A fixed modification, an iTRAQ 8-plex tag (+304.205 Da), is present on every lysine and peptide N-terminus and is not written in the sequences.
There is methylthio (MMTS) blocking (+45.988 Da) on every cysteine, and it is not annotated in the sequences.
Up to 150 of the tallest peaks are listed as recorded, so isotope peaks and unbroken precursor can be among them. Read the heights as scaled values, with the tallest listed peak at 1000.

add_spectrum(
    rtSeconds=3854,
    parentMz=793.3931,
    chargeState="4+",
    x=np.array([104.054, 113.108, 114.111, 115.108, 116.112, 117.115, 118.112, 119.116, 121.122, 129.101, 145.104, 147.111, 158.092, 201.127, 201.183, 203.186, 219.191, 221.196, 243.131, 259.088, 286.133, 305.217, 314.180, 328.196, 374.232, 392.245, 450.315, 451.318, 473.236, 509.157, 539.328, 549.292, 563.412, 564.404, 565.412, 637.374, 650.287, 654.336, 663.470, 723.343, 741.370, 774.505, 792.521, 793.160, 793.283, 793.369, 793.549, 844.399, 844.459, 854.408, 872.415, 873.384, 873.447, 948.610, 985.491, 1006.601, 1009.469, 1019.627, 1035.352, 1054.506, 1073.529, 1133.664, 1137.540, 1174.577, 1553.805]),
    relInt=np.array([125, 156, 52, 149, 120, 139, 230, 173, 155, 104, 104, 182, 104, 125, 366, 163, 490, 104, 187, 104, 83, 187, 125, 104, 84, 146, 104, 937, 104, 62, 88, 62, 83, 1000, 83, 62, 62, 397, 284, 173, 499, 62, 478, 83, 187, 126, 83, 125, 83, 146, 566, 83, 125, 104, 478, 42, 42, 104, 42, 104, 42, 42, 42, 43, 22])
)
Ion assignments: 451.318: y1 | 564.404: y2 | 663.470: y3 | 948.610: y6 | 1019.627: y7 | 1133.664: y8 | 392.245: b1 | 654.336: b3 | 741.370: b4 | 872.415: b5 | 985.491: b6 | 774.505: y4-H2O | 854.408: b5-H2O | 1054.506: b7-H2O | 243.131: EL internal | 104.054: immonium M | 113.108: reporter ion | 114.111: reporter ion | 115.108: reporter ion | 116.112: reporter ion | 117.115: reporter ion | 118.112: reporter ion | 119.116: reporter ion | 121.122: reporter ion | 565.412: y2 M+1
Plausible peptides:
  SFDSMISTNCTEELENAGVEVLK: very strong
Mods: only the fixed ones
Formula: C120[13C]14H220N32[15N]2O47S3
Calculated mass: 3169.5443 Da
Precursor error: -0.3 ppm
Matched intensity: 57%
Cleavages seen: 11 of 22
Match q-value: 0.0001
Protein match: Glutathione reductase, mitochondrial (GSR, P00390)
Residues: 269-291
Protein's organism: Homo sapiens
Residues the ladder does not order: F2-D3, S7-E15, G18-E20

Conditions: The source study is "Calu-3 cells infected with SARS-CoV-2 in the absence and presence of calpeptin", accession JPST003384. The origin of the sample is Homo sapiens. Recorded for this sample: strain: Calu-3; material: cells. The proteins were cleaved with trypsin. MS instrument: TripleTOF 5600.